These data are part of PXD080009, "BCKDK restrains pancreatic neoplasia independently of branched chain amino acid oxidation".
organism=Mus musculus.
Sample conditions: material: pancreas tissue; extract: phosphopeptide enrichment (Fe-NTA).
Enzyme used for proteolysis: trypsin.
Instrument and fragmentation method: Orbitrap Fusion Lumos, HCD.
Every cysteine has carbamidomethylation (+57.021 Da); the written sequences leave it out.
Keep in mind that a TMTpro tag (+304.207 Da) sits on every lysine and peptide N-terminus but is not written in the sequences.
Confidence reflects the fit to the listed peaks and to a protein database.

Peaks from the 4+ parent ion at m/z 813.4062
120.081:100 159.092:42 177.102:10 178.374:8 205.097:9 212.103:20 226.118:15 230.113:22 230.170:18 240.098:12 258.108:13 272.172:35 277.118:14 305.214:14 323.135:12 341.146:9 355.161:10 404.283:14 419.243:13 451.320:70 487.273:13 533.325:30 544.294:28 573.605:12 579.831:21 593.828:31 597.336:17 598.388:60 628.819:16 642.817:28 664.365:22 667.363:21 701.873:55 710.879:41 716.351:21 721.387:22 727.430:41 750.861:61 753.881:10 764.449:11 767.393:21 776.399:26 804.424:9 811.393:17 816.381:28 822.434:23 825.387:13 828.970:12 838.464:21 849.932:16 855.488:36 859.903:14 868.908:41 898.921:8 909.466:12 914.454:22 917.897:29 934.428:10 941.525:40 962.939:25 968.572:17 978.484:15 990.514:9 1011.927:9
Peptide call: RIEGGSS[Phospho]NVFSMFEQTQIQEFK
Confidence in the match: 60%
Not ruled out: RIEGGS[Phospho]SNVFSMFEQTQIQEFK (prob. 40%)
The doubt is over which residue is modified.
What each peak is, assuming the first:
120.081 100 imm F
159.092 42 none
177.102 10 none
178.374 8 none
205.097 9 none
212.103 20 int(QT-H2O)
226.118 15 none
230.113 22 int(QT)
230.170 18 none
240.098 12 int(EQ-H2O)
258.108 13 int(EQ)
272.172 35 none
277.118 14 int(FE)
305.214 14 tag ion
323.135 12 none
341.146 9 none
355.161 10 none
404.283 14 none
419.243 13 y4-H2O++
451.320 70 y1
487.273 13 b7-H3PO4++
533.325 30 none
544.294 28 b8-H3PO4++
573.605 12 none
579.831 21 none
593.828 31 b9-H3PO4++
597.336 17 none
598.388 60 y2
628.819 16 none
642.817 28 b9++
664.365 22 none
667.363 21 b10-H3PO4++
701.873 55 none
710.879 41 b11-H3PO4++
716.351 21 b10++
721.387 22 none
727.430 41 y3
750.861 61 b11-H2O++
753.881 10 none
764.449 11 none
767.393 21 none
776.399 26 b12-H3PO4++
804.424 9 none
811.393 17 none
816.381 28 b12-H2O++
822.434 23 none
825.387 13 b12++
828.970 12 none
838.464 21 y4-NH3
849.932 16 b13-H3PO4++
855.488 36 y4
859.903 14 none
868.908 41 none
898.921 8 b13++
909.466 12 none
914.454 22 b14-H3PO4++
917.897 29 none
934.428 10 none
941.525 40 none
962.939 25 none
968.572 17 y5
978.484 15 b15-H3PO4++
990.514 9 none
1011.927 9 none